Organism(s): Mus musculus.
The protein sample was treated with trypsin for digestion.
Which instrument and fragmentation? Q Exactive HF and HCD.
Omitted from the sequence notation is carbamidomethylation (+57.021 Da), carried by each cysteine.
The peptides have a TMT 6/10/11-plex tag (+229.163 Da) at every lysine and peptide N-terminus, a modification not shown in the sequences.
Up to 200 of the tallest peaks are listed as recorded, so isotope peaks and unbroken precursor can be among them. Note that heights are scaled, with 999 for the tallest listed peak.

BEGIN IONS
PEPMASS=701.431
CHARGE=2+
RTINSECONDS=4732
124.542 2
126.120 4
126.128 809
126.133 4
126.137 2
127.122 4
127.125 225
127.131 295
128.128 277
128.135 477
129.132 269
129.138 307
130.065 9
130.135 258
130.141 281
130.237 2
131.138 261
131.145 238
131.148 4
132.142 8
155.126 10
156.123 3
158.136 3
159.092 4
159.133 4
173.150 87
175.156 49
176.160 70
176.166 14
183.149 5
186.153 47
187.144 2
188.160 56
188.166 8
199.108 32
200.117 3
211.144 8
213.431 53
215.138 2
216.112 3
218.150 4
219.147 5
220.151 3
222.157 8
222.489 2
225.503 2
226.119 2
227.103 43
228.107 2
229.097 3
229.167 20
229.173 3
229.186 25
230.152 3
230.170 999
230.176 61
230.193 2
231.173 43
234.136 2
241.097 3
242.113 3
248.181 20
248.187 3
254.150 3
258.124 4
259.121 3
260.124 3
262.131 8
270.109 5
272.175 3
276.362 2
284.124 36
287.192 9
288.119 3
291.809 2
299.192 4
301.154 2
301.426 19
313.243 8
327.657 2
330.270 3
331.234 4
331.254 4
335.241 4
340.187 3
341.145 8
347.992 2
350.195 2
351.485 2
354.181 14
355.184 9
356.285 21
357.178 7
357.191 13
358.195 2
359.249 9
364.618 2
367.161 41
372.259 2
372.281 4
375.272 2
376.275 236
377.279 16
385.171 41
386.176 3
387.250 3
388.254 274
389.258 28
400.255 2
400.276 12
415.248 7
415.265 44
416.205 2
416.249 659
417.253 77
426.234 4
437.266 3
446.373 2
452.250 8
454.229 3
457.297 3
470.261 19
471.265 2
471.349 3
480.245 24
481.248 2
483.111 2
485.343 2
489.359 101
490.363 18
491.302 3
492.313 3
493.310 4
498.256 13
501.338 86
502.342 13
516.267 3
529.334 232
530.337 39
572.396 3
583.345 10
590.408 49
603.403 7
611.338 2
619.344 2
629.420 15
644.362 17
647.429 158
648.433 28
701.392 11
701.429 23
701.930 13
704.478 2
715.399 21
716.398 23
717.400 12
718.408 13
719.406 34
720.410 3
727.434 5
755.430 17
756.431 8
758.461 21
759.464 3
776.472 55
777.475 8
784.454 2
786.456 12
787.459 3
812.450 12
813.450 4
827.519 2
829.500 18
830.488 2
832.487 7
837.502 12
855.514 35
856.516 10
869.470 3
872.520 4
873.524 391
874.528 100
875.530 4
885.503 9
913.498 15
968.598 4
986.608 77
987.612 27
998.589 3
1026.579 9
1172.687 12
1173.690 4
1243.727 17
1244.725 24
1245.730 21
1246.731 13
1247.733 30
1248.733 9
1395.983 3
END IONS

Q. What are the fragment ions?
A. 126.12 (reporter ion) | 126.13 (reporter ion) | 126.13 (reporter ion) | 126.14 (reporter ion) | 127.12 (reporter ion) | 127.13 (reporter ion) | 127.13 (reporter ion) | 128.13 (reporter ion) | 128.14 (reporter ion) | 129.13 (reporter ion) | 129.14 (reporter ion) | 130.14 (reporter ion) | 130.14 (reporter ion) | 131.14 (reporter ion) | 131.15 (reporter ion) | 131.15 (reporter ion) | 132.14 (reporter ion M+1) | 159.09 (Imm-W) | 183.15 (int(LP-CO)) | 187.14 (int(TL-CO)) | 199.11 (int(PE-CO)) | 211.14 (int(LP)) | 215.14 (int(TL)) | 227.10 (int(PE)) | 228.11 (int(PE) M+1) | 230.17 (whole tag) | 231.17 (whole tag M+1) | 270.11 (int(EGT-H2O)) | 284.12 (int(PEG)) | 288.12 (int(EGT)) | 340.19 (int(LPE)) | 359.25 (y1-NH3+) | 376.28 (y1+) | 377.28 (y1+ M+1) | 385.17 (int(PEGT)) | 386.18 (int(PEGT) M+1) | 388.25 (a1+) | 389.26 (a1+ M+1) | 416.25 (b1+) | 417.25 (b1+ M+1) | 437.27 (y6++) | 471.35 (y2-H2O+) | 489.36 (y2+) | 490.36 (y2+ M+1) | 498.26 (int(PEGTL)) | 501.34 (a2+) | 502.34 (a2+ M+1) | 529.33 (b2+) | 530.34 (b2+ M+1) | 572.40 (y3-H2O+) | 590.41 (y3+) | 629.42 (y4-H2O+) | 647.43 (y4+) | 648.43 (y4+ M+1) | 701.43 (p++) | 701.93 (p++ M+1) | 727.43 (a4+) | 755.43 (b4+) | 756.43 (b4+ M+1) | 758.46 (y5-H2O+) | 759.46 (y5-H2O+ M+1) | 776.47 (y5+) | 777.48 (y5+ M+1) | 784.45 (a5+) | 812.45 (b5+) | 813.45 (b5+ M+1) | 855.51 (y6-H2O+) | 856.52 (y6-H2O+ M+1) | 873.52 (y6+) | 874.53 (y6+ M+1) | 875.53 (y6+ M+2) | 885.50 (a6+) | 913.50 (b6+) | 968.60 (y7-H2O+) | 986.61 (y7+) | 987.61 (y7+ M+1) | 998.59 (a7+) | 1026.58 (b7+)

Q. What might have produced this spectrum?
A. WLPEGTLK - 0.99

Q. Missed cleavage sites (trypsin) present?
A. Zero missed sites.

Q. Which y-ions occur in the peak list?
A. y1, y2, y3, y4, y5, y6 and y7.

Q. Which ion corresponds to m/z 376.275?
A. At m/z 376.275 the ion is y1+, which denotes the last residue (K), charge 1+.

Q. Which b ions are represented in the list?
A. b1, b2, b4, b5, b6 and b7.